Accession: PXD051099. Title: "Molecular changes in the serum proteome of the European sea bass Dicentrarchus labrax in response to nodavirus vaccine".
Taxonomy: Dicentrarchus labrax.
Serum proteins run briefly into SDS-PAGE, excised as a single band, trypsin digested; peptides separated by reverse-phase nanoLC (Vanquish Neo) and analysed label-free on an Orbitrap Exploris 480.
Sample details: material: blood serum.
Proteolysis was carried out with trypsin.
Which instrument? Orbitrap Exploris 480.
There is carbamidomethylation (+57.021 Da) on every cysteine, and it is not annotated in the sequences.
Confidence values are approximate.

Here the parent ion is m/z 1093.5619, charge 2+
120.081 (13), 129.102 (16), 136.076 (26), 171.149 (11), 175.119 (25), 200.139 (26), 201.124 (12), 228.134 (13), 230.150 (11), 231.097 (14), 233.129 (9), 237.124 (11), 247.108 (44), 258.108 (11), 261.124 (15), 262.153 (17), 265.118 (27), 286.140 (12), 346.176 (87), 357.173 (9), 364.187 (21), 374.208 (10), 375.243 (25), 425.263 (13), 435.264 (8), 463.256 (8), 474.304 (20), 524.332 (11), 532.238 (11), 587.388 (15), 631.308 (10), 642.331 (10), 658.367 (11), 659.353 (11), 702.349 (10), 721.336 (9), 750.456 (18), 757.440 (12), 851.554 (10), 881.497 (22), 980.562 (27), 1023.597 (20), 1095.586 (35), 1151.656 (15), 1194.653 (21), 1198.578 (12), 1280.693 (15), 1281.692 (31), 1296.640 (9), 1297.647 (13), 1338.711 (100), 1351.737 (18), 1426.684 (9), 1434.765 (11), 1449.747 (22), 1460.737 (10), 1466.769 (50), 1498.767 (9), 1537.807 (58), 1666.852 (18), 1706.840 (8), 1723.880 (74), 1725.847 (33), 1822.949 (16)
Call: YTVVGEAQGSVDVMYLVLSR
Certainty: 99%
Modifications: none
Monoisotopic mass: 2185.1089 Da
Error: +0.2 ppm
Matched intensity: 66%
Backbone bonds with an ion: 17 of 19
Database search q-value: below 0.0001
Labelled peaks: 175.12 y1; 262.15 y2; 474.30 y4; 587.39 y5; 750.46 y6; 881.50 y7; 980.56 y8; 1095.59 y9; 1194.65 y10; 1281.69 y11; 1338.71 y12; 1466.77 y13; 1537.81 y14; 1666.85 y15; 1723.88 y16; 1822.95 y17; 265.12 b2; 364.19 b3; 463.26 b4; 1449.75 y13-NH3; 1706.84 y16-NH3; 247.11 b2-H2O; 346.18 b3-H2O; 631.31 b6-H2O; 702.35 b7-H2O; 237.12 a2; 435.26 a4; 201.12 internal TV; 258.11 internal GEA; 286.14 internal VGE; 136.08 imm(Y)